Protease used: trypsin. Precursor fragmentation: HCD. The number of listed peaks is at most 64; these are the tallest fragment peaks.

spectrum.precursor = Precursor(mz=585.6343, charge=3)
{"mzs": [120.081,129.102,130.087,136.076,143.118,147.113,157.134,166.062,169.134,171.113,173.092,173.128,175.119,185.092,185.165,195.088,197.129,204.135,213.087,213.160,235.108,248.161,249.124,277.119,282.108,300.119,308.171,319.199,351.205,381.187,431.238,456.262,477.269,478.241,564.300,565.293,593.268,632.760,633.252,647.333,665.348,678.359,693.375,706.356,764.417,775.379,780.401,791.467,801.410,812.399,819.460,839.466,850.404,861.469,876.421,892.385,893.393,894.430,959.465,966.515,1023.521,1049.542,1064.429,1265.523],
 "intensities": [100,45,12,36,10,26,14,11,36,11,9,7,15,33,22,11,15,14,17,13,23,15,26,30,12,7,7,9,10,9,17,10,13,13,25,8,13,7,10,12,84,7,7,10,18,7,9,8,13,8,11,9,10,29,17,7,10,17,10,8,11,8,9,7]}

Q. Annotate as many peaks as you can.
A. 129.102: y1-H2O, 130.087: y1-NH3, 147.113: y1, 185.092: a2, 213.087: b2, 248.161: y2, 282.108: b3-H2O, 300.119: b3, 308.171: int(GHL), 319.199: y3, 381.187: int(SVGH), 431.238: y9^2, 477.269: y5, 478.241: int(PSVGH), 564.300: y6, 593.268: b6, 647.333: y7-H2O, 665.348: y7, 678.359: a7, 706.356: b7, 764.417: y8, 775.379: b8-H2O, 861.469: y9, 876.421: b9-H2O, 894.430: b9, 1049.542: y11

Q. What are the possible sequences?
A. DPSVGHLSTPVTSSAATK
P(correct): 99%